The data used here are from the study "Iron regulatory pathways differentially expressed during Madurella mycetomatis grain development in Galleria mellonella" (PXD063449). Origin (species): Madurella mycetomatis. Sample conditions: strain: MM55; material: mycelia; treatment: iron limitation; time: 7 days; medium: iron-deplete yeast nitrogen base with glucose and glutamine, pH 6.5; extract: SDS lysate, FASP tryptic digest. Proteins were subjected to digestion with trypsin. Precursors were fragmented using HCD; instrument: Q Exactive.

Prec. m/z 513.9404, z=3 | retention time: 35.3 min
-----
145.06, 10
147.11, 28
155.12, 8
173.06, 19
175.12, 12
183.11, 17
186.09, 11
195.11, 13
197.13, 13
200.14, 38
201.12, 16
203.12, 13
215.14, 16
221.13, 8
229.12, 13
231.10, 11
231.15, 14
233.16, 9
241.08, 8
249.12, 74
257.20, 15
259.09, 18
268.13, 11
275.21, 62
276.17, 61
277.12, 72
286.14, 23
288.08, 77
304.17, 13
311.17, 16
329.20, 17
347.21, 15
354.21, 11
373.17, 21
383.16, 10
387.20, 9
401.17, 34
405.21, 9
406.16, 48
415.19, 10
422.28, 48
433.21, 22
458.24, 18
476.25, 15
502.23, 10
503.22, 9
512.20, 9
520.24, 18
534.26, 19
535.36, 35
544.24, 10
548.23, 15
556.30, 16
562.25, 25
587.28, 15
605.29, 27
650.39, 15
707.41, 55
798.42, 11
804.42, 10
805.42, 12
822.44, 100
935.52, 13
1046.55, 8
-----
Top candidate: AKFEELN[Deamidated]GDLFKK (prob. 99%)
Elemental formula: C71H110N16O22
Explained intensity: 56%
Backbone bonds with an ion: 11 of 12
Taxon: Madurella mycetomatis
Neutral mass: 1538.799 Da
Residues the ladder does not order: A1-K2
Explained peaks: 147.11 is y1+ | 183.11 is b2-NH3+ | 200.14 is b2+ | 257.20 is y2-H2O+ | 275.21 is y2+ | 286.14 is internal LN[Deamidated]G | 288.08 is internal N[Deamidated]GD | 329.20 is b3-H2O+ | 347.21 is b3+ | 354.21 is y6++ | 387.20 is internal KFE-H2O | 401.17 is internal LN[Deamidated]GD | 405.21 is internal KFE | 406.16 is internal FEE | 422.28 is y3+ | 433.21 is internal GDLF | 458.24 is b4-H2O+ | 476.25 is b4+ | 534.26 is internal KFEE | 535.36 is y4+ | 587.28 is b5-H2O+ | 605.29 is b5+ | 650.39 is y5+ | 707.41 is y6+ | 804.42 is y7-H2O+ | 822.44 is y7+ | 935.52 is y8+ | 1046.55 is y9-H2O+